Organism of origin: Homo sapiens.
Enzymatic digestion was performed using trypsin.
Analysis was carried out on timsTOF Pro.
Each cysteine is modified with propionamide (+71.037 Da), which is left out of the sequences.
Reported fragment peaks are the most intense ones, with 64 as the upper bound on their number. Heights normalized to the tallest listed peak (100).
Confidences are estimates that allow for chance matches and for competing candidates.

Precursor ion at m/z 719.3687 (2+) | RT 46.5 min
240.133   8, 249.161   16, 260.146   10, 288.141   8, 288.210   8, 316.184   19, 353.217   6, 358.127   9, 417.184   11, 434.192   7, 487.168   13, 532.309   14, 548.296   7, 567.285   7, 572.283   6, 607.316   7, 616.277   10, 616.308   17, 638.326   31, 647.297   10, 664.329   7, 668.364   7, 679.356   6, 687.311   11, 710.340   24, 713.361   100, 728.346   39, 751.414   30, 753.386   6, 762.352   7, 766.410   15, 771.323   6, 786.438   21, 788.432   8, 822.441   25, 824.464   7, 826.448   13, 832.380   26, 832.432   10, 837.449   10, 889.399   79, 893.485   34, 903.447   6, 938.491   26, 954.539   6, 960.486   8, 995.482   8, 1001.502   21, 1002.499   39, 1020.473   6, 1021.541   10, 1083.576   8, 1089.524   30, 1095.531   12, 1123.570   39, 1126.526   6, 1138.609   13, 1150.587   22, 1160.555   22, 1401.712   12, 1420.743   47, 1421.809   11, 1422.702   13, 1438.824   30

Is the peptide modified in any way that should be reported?
No, none to report.

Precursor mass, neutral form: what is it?
Result 1436.723 Da; calc: (m/z − 1.00728) × 2.

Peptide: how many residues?
A total of 12 residues.

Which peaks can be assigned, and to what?
260.146 a2+, 288.141 b2+, 417.184 b3+, 567.285 y10-NH3++, 616.277 b5+, 638.326 y5+, 687.311 b6+, 751.414 y6+, 822.441 y7+, 893.485 y8+, 995.482 b9-H2O+, 1021.541 y9+, 1150.587 y10+

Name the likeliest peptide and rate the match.
CLEQAALVNYSR
P(correct): 0.99